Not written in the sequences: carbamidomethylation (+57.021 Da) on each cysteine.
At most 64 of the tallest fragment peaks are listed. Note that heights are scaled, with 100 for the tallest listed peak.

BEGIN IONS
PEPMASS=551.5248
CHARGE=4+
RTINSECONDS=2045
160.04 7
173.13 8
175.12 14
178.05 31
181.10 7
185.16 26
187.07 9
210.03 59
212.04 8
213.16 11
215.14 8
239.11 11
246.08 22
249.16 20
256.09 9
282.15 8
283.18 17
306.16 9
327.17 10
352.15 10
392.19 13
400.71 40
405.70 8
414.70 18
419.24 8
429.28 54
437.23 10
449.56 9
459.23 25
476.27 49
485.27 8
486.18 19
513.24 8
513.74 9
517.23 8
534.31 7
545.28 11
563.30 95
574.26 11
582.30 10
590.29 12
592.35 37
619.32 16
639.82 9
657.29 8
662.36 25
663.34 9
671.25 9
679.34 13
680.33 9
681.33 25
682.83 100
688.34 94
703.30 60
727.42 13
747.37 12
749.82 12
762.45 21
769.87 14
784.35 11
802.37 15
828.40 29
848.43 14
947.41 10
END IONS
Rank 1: THKGEGAFPN(deam)GTDQGIYPGKK
Confidence: 95%
Molecular formula: C97H147N27O32
Theoretical neutral mass: 2202.0705 Da
Precursor mass error: -0.2 ppm
Intensity explained: 33%
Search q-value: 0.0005
Protein: Zinc finger protein 90 homolog (ZFP90, Q8TF47)
Organism: Homo sapiens
Measured neutral mass: 2202.070 Da
Fragment annotation:
215.14: y(4) 2+
239.11: b(2)
283.18: int(PGK)
405.70: b(8)-H2O 2+
414.70: b(8) 2+
429.28: y(4)
459.23: y(13) 3+
486.18: int(PN(deam)GTD)
545.28: y(10)-NH3 2+
582.30: y(11) 2+
592.35: y(5)
639.82: y(12) 2+
657.29: b(13) 2+
679.34: y(13)-H2O 2+
681.33: b(7)
688.34: y(13) 2+
749.82: b(15) 2+
762.45: y(7)
828.40: b(8)

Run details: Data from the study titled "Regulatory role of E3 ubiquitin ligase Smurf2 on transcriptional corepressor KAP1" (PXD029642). The material is from Homo sapiens. Experimental condition: strain: HEK293T; material: cells; genotype: FLAG-KAP1 overexpression. The proteins had been digested by trypsin. Fragmentation was carried out by HCD, with Q Exactive as the instrument.